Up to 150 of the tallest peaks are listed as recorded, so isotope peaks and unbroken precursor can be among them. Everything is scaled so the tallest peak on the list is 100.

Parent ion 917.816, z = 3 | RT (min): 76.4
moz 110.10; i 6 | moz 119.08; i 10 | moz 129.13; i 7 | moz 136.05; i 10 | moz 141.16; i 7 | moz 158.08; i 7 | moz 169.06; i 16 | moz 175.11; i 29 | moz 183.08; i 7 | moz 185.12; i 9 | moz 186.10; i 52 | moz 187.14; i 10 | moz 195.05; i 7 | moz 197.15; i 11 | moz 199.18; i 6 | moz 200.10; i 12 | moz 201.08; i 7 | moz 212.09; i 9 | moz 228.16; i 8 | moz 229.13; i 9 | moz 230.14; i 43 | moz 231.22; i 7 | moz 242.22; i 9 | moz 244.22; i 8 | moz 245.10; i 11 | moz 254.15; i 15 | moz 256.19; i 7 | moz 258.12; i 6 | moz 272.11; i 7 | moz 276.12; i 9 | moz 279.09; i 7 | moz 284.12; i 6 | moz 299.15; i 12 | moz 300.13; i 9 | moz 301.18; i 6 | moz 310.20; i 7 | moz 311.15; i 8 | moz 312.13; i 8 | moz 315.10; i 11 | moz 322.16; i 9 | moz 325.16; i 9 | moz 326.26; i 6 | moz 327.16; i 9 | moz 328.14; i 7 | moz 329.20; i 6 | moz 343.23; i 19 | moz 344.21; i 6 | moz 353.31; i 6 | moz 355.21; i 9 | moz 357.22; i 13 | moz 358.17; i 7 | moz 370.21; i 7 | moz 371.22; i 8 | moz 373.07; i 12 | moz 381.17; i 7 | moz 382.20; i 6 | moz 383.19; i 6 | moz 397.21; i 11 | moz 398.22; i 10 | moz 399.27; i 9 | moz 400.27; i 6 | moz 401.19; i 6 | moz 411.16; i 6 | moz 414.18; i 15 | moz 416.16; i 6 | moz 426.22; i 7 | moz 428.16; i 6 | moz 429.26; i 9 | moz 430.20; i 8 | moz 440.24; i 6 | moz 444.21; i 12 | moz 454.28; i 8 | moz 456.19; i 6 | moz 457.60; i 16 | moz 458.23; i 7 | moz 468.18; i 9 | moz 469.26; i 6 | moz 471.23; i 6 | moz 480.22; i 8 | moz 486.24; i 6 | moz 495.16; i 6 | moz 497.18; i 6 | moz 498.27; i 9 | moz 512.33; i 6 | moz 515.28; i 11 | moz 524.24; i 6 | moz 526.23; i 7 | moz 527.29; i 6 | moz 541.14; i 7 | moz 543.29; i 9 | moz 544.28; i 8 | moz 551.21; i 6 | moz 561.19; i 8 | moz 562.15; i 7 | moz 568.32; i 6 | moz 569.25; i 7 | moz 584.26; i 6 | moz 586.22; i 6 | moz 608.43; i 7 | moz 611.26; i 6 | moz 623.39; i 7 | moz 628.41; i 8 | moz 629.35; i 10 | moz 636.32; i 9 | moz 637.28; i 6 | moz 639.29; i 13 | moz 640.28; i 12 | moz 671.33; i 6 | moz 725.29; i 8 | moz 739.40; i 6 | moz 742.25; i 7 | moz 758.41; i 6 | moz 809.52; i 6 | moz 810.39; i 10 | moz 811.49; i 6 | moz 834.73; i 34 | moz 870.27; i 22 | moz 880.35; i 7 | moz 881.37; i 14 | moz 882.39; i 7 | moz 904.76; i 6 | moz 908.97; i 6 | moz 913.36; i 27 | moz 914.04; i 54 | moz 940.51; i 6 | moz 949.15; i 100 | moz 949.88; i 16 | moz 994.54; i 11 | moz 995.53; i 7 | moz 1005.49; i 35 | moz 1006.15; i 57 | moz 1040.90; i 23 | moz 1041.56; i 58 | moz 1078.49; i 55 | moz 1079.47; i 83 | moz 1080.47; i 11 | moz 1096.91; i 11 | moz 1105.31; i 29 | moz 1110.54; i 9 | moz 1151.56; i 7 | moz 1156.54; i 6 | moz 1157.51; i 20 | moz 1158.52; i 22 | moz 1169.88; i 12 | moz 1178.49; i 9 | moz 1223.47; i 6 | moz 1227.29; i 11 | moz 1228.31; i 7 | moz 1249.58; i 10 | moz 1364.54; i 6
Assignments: 175.11: y1 +R, 629.35: y6, 758.41: y7 +E, 1158.52: y10 +EDR, 834.73: y15++, 870.27: y16++ +A, 913.36: y17++ +S, 949.15: y18++ +A, 1005.49: y19++ +L, 1041.56: y20++ +A, 1105.31: y21++ +Q, 1169.88: y22++ +E, 1227.29: y23++ +D, 186.10: b2 +AN, 299.15: b3 +I, 414.18: b4 +D, 543.29: b5 +E, 671.33: b6 +Q, 742.25: b7 +A, 228.16: y2-H2O, 229.13: y2-NH3, 169.06: b2-NH3, 526.23: b5-NH3, 725.29: b7-NH3, 515.28: a5 or y9++
Sequence: ANIDEQALASAPVIISEDREAQLAAR
Reliability: 0.99
Modifications: none; Molecular formula: C116H195N35O42; Theoretical neutral mass: 2750.4199 Da; Explained intensity: 30%; Bond coverage: 14 of 25; Precursor neutral mass: 2750.426 Da

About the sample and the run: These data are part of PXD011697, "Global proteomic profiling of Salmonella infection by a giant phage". This sample is of Salmonella phage SPN3US origin. Recorded for this sample: material: cells; medium: M9CA medium with glucose. Protein digestion was performed with trypsin. For these measurements the instrument was Orbitrap Fusion Lumos. Expect fragment mass errors of up to 0.5 m/z.